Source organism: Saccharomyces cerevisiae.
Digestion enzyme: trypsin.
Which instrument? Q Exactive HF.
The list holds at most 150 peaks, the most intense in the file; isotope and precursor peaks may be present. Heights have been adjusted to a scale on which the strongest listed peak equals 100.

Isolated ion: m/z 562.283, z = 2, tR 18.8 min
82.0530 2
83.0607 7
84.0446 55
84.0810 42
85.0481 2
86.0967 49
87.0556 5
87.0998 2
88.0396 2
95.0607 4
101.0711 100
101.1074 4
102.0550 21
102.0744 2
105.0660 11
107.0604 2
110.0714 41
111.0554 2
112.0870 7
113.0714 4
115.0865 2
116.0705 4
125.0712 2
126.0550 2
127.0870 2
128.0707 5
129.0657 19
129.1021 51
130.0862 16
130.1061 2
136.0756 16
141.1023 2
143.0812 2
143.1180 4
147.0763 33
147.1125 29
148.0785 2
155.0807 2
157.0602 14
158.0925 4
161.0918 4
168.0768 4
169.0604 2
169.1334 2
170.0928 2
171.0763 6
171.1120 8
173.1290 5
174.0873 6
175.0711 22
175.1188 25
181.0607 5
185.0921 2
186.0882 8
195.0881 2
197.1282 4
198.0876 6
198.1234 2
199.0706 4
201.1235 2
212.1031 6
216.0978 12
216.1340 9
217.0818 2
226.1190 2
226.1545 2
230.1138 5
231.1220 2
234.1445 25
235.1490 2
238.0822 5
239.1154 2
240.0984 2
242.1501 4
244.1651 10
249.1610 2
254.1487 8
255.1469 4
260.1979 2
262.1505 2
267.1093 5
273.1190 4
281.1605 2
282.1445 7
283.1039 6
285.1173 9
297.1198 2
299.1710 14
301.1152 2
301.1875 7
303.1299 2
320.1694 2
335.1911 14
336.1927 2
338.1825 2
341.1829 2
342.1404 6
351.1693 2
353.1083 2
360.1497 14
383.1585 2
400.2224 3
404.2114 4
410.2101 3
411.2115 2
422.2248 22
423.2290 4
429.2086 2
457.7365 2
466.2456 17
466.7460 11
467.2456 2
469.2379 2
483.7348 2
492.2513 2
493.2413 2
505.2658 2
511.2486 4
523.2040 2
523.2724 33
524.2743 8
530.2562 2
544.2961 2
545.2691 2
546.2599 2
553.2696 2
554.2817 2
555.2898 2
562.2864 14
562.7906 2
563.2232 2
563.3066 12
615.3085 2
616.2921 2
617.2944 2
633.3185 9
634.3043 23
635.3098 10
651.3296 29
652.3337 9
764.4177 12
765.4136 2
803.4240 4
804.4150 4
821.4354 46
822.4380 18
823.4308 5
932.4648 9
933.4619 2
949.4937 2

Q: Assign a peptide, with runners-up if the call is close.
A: SSQGIQTSTSK
Probability correct: 99%

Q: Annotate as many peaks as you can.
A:
y1: 147.1125
y2: 234.1445
y3: 335.1911
y4: 422.2248
y5: 523.2724
y6: 651.3296
y7: 764.4177
y8: 821.4354
y9: 949.4937
b2: 175.0711
b3: 303.1299
b4: 360.1497
y1-H2O: 129.1021
y1-NH3: 130.0862
y2-H2O: 216.1340
y4-H2O: 404.2114
y5-H2O: 505.2658
y6-H2O: 633.3185
y6-NH3: 634.3043
y8-H2O: 803.4240
y8-NH3: 804.4150
y9-NH3: 932.4648
y9-H2O++: 466.2456
b2-H2O: 157.0602
b3-H2O: 285.1173
b4-H2O: 342.1404
a2: 147.0763
precursor++: 562.2864
internal-GI-CO: 143.1180
internal-QG-CO: 158.0925
internal-GI: 171.1120
internal-QG: 186.0882
internal-SQ-H2O: 198.0876
internal-QT-H2O: 212.1031
internal-SQ: 216.0978
internal-QT: 230.1138
internal-IQ: 242.1501
internal-SQG: 273.1190
internal-QGI: 299.1710
immonium Q-NH3: 84.0446
immonium K-NH3: 84.0810
immonium L/I: 86.0967
immonium Q: 101.0711
immonium K: 101.1074
immonium Q-NH3 13C: 85.0481
immonium L/I 13C: 87.0998
immonium Q 13C: 102.0744
y1-H2O 13C: 130.1061
a2 13C: 148.0785
y2 13C: 235.1490
y3 13C: 336.1927
y4 13C: 423.2290
y9-H2O++ 13C: 466.7460
y9-H2O++ 13C2: 467.2456
y5 13C: 524.2743
precursor++ 13C: 562.7906
y6-NH3 13C: 635.3098
y6 13C: 652.3337
y8 13C: 822.4380
y9-NH3 13C: 933.4619

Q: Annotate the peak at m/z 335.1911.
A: Ion: y3. m/z: 335.1911. Corresponds to the last 3 residues (TSK), charge 1+.

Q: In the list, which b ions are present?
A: b2, b3 and b4.

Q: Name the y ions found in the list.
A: y1, y2, y3, y4, y5, y6, y7, y8 and y9.